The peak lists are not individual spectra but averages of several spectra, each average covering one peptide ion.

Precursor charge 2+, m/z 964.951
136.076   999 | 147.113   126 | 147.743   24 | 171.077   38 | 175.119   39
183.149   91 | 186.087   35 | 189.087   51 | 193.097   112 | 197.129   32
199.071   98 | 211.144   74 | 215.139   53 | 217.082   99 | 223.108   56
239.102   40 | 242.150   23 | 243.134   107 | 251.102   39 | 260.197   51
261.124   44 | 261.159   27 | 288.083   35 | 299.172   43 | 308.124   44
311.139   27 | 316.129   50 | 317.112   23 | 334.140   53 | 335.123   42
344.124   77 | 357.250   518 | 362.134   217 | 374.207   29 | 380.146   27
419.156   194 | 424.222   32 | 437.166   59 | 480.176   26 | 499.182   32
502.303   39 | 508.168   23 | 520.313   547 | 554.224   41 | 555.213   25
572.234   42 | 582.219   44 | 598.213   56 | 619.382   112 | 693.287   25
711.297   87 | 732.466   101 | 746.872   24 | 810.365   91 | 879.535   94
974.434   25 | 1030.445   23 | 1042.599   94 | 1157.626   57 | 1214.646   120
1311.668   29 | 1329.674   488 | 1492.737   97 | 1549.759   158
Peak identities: 147.113 y(1) | 260.197 y(2) | 357.250 y(3) | 520.313 y(4) | 619.382 y(5) | 732.466 y(6) | 879.535 y(7) | 1042.599 y(8) | 1157.626 y(9) | 1214.646 y(10) | 1329.674 y(11) | 1492.737 y(12) | 746.872 y(12)^2+ | 1549.759 y(13) | 217.082 b(2) | 380.146 b(3) | 437.166 b(4) | 502.303 y(4)-H2O | 1311.668 y(11)-H2O | 199.071 b(2)-H2O | 362.134 b(3)-H2O | 419.156 b(4)-H2O | 582.219 b(5)-H2O | 189.087 a(2) | 183.149 internal PI-CO | 211.144 internal PI | 223.108 internal SY-CO | 251.102 internal SY | 261.124 internal YP | 261.159 internal FL | 288.083 internal N(deam)GD | 308.124 internal SYG | 311.139 internal YF | 374.207 internal YPI | 424.222 internal YFL | 499.182 internal YGYN(deam) | 136.076 immonium Y
Call: ESYGYN(deam)GDYFLVYPIK [0.99]
Modifications: deamidation on N6
Molecular formula: C93H125N17O28
Monoisotopic mass: 1927.8880 Da
Matched intensity: 80%
Bond coverage: 14 of 15

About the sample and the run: Sample species: Escherichia coli. Peptide fragmentation: HCD.